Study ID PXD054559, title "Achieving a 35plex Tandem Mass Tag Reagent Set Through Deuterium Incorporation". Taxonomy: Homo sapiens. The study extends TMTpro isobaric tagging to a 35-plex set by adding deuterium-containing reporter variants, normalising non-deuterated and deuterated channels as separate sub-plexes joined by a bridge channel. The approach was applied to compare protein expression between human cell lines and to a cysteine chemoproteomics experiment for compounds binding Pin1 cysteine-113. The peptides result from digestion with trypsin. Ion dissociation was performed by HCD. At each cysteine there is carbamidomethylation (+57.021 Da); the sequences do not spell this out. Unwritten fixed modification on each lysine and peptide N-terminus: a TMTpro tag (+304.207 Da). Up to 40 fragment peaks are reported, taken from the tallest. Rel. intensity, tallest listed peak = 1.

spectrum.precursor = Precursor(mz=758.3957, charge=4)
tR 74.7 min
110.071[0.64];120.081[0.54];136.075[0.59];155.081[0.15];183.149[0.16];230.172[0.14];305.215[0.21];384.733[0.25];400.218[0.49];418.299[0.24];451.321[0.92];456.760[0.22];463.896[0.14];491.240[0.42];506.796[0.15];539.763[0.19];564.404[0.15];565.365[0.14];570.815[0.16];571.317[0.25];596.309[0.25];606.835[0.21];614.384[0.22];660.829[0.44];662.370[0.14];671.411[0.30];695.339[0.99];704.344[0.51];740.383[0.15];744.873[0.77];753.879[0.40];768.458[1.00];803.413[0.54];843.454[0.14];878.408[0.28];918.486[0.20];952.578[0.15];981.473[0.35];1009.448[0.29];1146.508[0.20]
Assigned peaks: [(451.32, "y(1)"), (614.38, "y(2)"), (671.41, "y(3)"), (768.46, "y(4)"), (384.73, "y(4) 2+"), (981.47, "b(6)"), (491.24, "b(6) 2+"), (539.76, "b(7) 2+"), (596.31, "b(8) 2+"), (660.83, "b(9) 2+"), (704.34, "b(10) 2+"), (753.88, "b(11) 2+"), (803.41, "b(12) 2+"), (662.37, "b(3)-H2O"), (695.34, "b(10)-H2O 2+"), (744.87, "b(11)-H2O 2+"), (155.08, "int PG"), (110.07, "Imm-H"), (120.08, "Imm-F"), (136.08, "Imm-Y"), (305.22, "tag ion")]
Candidate: HTHEGDPLESVVFIYSM[+15.9949]PGYK (99%)
Modifications: oxidation on M17; Formula: C126[13C]14H210N28[15N]4O40S; Error: +2.7 ppm; Matched intensity: 72%; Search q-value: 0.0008; Source protein: Twinfilin-2 (TWF2, Q6IBS0); Position in protein: 243-263